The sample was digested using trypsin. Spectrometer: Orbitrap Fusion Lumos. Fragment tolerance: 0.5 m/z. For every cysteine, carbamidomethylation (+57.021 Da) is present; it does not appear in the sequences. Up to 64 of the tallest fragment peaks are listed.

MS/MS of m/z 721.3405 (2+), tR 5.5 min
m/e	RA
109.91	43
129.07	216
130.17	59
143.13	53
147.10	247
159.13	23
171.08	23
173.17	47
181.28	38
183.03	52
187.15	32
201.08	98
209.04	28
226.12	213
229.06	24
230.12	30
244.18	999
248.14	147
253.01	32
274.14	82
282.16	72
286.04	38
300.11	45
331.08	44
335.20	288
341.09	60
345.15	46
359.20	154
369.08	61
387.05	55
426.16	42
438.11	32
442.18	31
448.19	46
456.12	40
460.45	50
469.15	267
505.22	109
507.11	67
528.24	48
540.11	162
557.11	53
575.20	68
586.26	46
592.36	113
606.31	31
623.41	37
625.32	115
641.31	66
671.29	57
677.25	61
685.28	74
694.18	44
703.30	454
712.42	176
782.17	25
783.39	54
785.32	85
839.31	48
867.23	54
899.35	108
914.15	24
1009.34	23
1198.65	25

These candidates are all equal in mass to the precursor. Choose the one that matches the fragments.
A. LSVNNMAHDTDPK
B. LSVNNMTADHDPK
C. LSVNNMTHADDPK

Choice A, LSVNNMAHDTDPK.

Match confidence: 99%
Assigned peaks:
mz,ion
129.07,y1-18
147.10,y1
173.17,a2
183.03,b2-18
201.08,b2
226.12,y2-18
244.18,y2
282.16,b3-18
300.11,b3
341.09,y3-18
359.20,y3
442.18,y4-18
528.24,b5
575.20,y5
641.31,b6-18
783.39,y7
1198.65,b11